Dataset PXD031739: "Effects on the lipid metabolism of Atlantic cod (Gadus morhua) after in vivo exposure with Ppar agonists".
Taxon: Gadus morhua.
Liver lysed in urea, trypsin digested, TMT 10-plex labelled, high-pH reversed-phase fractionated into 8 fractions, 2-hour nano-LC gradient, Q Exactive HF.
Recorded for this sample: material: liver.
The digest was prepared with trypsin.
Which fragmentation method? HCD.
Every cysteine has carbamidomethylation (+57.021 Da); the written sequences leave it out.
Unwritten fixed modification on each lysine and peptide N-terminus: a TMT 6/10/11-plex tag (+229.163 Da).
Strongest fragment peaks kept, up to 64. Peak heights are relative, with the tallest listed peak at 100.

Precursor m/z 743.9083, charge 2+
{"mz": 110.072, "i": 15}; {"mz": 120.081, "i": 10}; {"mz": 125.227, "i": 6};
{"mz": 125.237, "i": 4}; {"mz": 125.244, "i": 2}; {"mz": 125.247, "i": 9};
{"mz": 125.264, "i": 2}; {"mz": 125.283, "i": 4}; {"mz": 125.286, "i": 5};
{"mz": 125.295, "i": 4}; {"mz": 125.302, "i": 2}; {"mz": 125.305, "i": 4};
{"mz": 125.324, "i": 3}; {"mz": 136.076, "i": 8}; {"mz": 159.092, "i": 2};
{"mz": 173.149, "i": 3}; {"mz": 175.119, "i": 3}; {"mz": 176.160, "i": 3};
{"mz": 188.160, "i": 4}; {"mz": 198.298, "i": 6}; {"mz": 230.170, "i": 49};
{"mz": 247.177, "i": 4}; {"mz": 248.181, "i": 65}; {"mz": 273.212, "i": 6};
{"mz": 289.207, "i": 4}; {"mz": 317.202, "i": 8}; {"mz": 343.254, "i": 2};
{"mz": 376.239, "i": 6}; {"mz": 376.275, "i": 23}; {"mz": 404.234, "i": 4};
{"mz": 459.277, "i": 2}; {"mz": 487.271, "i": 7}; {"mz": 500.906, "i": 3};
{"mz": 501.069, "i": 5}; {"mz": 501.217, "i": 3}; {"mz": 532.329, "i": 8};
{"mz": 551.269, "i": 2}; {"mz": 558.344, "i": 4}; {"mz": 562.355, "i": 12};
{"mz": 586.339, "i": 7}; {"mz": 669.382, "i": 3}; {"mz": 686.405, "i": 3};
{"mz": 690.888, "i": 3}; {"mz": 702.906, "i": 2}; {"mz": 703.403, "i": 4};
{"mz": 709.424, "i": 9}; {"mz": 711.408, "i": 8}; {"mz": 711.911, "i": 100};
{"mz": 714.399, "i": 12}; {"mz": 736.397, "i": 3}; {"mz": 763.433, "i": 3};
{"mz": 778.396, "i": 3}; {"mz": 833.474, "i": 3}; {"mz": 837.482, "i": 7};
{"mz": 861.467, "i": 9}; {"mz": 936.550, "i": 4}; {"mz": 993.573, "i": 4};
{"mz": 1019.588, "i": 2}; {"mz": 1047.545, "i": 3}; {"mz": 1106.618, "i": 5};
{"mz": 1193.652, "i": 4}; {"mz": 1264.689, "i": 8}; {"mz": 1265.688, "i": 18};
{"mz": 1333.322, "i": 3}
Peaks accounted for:
376.275 → y1
562.355 → y2
709.424 → y3
837.482 → y4
936.550 → y5
317.202 → b1
404.234 → b2
551.269 → b3
778.396 → b5
1019.588 → y6-64
1106.618 → y7-64
487.271 → b3-64
586.339 → b4-64
714.399 → b5-64
861.467 → b6-64
1047.545 → b7-64
289.207 → a1
376.239 → a2
711.911 → precursor-64^2+
120.081 → immonium F
159.092 → immonium W
230.170 → whole tag
Hits:
1) SSM[+15.9949]VQFWK - high, 99%
Modifications: oxidation on M3
Elemental formula: C63[13C]8H109N13[15N]2O17S
Calculated mass: 1485.8056 Da
Precursor error: -2.4 ppm
Bond coverage: 7 of 7
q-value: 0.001
Precursor neutral mass: 1485.802 Da